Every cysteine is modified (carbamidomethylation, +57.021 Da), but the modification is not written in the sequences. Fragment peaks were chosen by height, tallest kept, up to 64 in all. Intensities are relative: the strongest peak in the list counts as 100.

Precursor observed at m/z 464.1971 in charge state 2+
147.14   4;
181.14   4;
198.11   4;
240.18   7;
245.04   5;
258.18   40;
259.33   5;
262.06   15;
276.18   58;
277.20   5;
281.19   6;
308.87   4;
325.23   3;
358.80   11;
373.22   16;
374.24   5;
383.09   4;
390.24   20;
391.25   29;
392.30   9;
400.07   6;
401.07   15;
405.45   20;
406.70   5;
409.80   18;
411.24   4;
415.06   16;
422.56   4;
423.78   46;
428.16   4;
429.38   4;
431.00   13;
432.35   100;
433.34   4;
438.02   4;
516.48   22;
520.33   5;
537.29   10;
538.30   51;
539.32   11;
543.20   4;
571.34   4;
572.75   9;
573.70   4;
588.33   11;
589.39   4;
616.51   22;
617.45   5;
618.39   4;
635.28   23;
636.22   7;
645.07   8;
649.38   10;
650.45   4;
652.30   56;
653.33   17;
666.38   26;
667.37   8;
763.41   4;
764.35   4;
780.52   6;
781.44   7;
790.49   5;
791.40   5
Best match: M(+15.99)NQFDEK [0.99]
Elemental formula: C38H58N10O15S | Error: -0.8 ppm | Bond coverage: 5 of 6 | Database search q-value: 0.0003 | From protein: PB1 domain-containing protein (mhp683, Q5ZZM4) | Measured neutral mass: 926.380 Da | Order not fixed by the main ion series: M1-N2
Fragment assignments: 276.18 y2, 652.30 b5, 538.30 y4, 258.18 y2-H2O, 391.25 y3, 666.38 y5, 635.28 b5-NH3, 390.24 b3, 653.33 b5 M+1, 373.22 b3-NH3 or y3-H2O, 262.06 b2, 539.32 y4 M+1, 537.29 b4, 649.38 y5-NH3, 392.30 y3 M+1, 667.37 y5 M+1, 781.44 b6, 636.22 b5-NH3 M+1, 245.04 b2-NH3, 650.45 y5-NH3 M+1, 147.14 y1

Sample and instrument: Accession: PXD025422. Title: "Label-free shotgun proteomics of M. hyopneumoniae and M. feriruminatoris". Species listed for the study: Mesomycoplasma hyopneumoniae 232 and Mycoplasma feriruminatoris. Conditions of this sample: strain: 232; material: cells; medium: Hayflick medium without glucose with 0.5% sodium pyruvate; time: 48 h growth. For digestion, trypsin was used. The fragmentation method was CID, and the measurements were made on LTQ Orbitrap Velos. MS2 resolution: low (0.5 m/z tolerance).